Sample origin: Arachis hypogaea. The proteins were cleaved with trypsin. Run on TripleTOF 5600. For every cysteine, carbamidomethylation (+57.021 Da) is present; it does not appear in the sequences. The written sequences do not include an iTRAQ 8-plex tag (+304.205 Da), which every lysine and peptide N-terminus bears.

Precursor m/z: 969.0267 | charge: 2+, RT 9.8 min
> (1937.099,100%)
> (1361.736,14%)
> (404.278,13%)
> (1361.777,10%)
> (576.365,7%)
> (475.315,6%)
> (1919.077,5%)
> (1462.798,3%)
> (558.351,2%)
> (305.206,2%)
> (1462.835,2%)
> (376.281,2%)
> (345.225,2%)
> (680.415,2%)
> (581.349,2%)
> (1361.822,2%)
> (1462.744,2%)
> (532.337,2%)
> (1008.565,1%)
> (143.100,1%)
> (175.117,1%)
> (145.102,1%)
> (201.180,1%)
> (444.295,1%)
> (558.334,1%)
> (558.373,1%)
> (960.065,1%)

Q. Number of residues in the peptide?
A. A total of 15 residues.

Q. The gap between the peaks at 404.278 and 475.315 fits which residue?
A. Taking the difference yields 71.037, in agreement with alanine (A), residue mass 71.037.

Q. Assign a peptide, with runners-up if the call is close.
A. VATPQQAQEVHVAVR 99%

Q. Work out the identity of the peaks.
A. y1 (175.117), y3 (345.225), a1 (376.281), b1 (404.278), y4 (444.295), b2 (475.315), b3-H2O (558.351), b3 (576.365), y5 (581.349), y6 (680.415), y9 (1008.565), y12 (1361.736), y13 (1462.798)

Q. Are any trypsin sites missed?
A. No site was missed.

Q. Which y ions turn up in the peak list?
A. y1, y3, y4, y5, y6, y9, y12 and y13.